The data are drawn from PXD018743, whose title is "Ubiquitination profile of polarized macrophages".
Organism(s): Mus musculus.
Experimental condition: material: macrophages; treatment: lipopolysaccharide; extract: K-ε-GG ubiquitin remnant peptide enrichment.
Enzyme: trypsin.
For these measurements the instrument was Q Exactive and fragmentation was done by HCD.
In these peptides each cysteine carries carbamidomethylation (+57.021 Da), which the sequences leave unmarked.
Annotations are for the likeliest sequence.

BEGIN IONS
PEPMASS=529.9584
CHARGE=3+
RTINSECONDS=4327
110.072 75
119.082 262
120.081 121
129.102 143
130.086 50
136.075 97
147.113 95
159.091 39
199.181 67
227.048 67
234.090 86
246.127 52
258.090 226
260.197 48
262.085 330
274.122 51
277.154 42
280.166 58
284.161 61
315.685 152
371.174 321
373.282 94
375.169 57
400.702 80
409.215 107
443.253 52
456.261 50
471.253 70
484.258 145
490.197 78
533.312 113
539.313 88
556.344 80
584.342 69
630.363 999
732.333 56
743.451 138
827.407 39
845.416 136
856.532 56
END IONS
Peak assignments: 147.113 (y1 +K) | 260.197 (y2 +L) | 373.282 (y3 +L) | 533.312 (y4 +C) | 630.363 (y5 +P) | 315.685 (y5^2) | 743.451 (y6 +L) | 856.532 (y7 +L) | 262.085 (b2 +TC) | 375.169 (b3 +L) | 490.197 (b4 +D) | 732.333 (b5 +K[+114.0429]) | 845.416 (b6 +L) | 129.102 (y1-H2O) | 130.086 (y1-NH3) | 827.407 (b6-H2O) | 234.090 (a2) | 246.127 (internal CL-CO) | 258.090 (internal PC) | 274.122 (internal CL) | 371.174 (internal LPC) | 471.253 (internal LDK[+114.0429]) | 484.258 (internal LLPC) | 584.342 (internal LDK[+114.0429]L)
Candidate peptides:
* TCLDK[+114.0429]LLPCLLK | high
Elemental formula: C69H122N18O20S2
Intensity explained: 73%
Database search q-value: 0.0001
Observed mass: 1586.853 Da
Order taken from the database: T1-C2